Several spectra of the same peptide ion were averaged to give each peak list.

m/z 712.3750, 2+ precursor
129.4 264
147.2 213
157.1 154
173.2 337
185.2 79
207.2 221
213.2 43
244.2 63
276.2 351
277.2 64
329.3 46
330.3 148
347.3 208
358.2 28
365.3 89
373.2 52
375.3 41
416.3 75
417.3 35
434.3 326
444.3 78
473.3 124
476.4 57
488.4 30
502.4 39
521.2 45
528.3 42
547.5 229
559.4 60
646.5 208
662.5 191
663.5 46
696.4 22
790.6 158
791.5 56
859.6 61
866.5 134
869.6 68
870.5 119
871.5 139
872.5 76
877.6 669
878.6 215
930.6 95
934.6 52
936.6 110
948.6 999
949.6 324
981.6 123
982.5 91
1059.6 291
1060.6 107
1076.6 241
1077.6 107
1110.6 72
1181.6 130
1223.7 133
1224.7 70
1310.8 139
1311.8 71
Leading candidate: ISFQASQDLSSLK, probability 99%
Molecular formula: C62H102N16O22
Calculated monoisotopic mass: 1422.7355 Da
Order taken from the database: D8-L9, S11-L12
Labelled peaks: y1 = 147.2, a2 = 173.2, y3-H2O = 329.3, b3-H2O or y3-NH3 = 330.3, y3 = 347.3, y4-H2O = 416.3, y4 = 434.3, b4 = 476.4, y5 or b5 = 547.5, y6 = 662.5, y6 M+1 = 663.5, y7 = 790.6, y7 M+1 = 791.5, y8 = 877.6, y8 M+1 = 878.6, y9-H2O = 930.6, y9 = 948.6, y9 M+1 = 949.6, b10-H2O or y10-NH3 = 1059.6, y10 = 1076.6, b10 = 1077.6, y11 = 1223.7, y11 M+1 = 1224.7, y12 = 1310.8, y12 M+1 = 1311.8

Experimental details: Source organism: Zea mays. The data were collected using HCD fragmentation. The fragment scans are low resolution (about ±0.5 m/z).